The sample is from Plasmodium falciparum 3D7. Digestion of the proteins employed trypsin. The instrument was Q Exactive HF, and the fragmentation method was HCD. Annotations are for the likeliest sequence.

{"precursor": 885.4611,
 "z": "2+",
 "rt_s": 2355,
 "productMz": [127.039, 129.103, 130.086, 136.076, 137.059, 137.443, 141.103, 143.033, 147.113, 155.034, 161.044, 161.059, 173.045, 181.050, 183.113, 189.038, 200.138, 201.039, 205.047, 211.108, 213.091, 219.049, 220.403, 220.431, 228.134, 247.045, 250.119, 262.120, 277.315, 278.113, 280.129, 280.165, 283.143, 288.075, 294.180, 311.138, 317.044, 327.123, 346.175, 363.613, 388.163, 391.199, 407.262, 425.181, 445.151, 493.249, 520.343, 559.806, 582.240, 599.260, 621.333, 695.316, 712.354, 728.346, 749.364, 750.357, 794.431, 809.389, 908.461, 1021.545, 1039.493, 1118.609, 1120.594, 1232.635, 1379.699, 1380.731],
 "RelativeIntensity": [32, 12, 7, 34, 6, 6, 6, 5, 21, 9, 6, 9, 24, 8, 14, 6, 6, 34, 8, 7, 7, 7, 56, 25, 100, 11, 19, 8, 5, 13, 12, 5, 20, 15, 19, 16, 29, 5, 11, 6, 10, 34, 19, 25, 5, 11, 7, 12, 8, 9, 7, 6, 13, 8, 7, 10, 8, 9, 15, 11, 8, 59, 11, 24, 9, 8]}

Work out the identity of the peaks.
y1 +K 147.113, y2 +F 294.180, y3 +L 407.262, y4 +I 520.343, y6 +NC(cam) 794.431, y7 +N 908.461, y8 +L 1021.545, y9 +P 1118.609, y9++ 559.806, y10 +N 1232.635, y11 +F 1379.699, b2 +IN 228.134, b3 +Y 391.199, b6 +FNP 749.364, y1-H2O 129.103, y1-NH3 130.086, b2-NH3 211.108, a2 200.138, NC(cam)I internal 388.163, NYF internal 425.181, PLNNC(cam) internal 599.260, immonium Y 136.076

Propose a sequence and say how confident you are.
INYFNPLNNC(cam)ILFK
Confidence: 99%